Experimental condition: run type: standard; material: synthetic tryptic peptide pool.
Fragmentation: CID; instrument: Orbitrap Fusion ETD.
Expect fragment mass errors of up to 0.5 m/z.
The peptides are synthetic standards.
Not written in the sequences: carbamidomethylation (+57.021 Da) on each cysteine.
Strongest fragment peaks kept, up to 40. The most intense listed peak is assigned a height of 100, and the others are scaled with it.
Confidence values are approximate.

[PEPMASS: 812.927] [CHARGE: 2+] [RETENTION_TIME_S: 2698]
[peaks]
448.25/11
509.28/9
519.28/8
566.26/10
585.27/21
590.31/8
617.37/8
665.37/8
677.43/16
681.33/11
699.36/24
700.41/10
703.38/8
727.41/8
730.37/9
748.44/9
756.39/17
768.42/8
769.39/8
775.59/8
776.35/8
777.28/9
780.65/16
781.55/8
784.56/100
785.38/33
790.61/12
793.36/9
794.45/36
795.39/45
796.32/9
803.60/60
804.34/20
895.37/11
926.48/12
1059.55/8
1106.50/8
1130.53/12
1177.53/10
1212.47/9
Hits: {"[Gln->pyro-Glu]-QALAQANLELAAATEK": 0.99}
Modifications: cyclisation to pyroglutamate on the N-terminus | Formula: C70H117N19O25 | Explained intensity: 25% | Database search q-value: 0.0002 | Measured neutral mass: 1623.839 Da | Residues the ladder does not order: Q1-L3, A4-Q5, N7-L8, A13-K16
Ion assignments:
m/z 803.60: prec-18^2+
m/z 1130.53: y11
m/z 448.25: y4
m/z 566.26: b6
m/z 1177.53: b12
m/z 793.36: b8
m/z 703.38: y7
m/z 665.37: y13^2+
m/z 590.31: y6
m/z 1059.55: y10
m/z 519.28: y5
m/z 1106.50: b11